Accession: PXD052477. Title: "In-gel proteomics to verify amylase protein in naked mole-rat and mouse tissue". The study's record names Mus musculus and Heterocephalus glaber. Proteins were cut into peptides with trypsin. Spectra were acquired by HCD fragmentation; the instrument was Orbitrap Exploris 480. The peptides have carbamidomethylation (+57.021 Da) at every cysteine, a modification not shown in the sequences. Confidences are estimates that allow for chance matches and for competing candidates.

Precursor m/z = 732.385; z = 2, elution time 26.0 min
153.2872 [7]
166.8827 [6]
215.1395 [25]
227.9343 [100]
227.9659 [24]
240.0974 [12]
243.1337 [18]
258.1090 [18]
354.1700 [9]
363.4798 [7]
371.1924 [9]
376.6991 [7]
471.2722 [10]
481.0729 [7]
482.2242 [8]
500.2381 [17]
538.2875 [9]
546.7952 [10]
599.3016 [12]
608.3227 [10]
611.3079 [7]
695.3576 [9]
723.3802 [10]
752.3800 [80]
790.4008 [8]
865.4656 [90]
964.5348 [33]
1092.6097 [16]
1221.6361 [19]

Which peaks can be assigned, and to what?
a2	215.14
int(EQ-H2O)	240.10
b2	243.13
int(EQ)	258.11
b3-H2O	354.17
int(IEQ)	371.19
y7++	376.70
y4	471.27
b4-H2O	482.22
b4	500.24
y10-NH3++	538.29
y10++	546.80
b5	599.30
y5	608.32
y6	695.36
p-H2O++	723.38
y7	752.38
y8	865.47
y9	964.53
y10	1092.61
y11	1221.64

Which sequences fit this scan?
EIEQVIGSHRQPA
Estimated confidence: 0.99
Other candidates: none in contention

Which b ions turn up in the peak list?
b2, b4 and b5.